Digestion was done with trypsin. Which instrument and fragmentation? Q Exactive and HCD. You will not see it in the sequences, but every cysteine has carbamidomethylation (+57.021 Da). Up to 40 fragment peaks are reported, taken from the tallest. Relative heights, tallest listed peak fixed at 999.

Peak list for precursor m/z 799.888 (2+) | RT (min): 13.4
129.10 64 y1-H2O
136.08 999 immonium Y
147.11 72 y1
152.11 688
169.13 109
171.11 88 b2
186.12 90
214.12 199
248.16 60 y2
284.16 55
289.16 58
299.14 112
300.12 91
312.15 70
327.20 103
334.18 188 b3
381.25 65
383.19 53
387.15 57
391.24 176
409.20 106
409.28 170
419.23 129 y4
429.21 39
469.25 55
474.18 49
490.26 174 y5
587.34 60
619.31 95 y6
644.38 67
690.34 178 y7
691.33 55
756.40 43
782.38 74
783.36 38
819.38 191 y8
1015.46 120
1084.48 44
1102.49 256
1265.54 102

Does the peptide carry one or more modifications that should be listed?
Yes, it has crotonylation on K6.

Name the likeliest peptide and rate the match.
IGYYSK[+68.0262]EAEAGNTK [probable, 90%]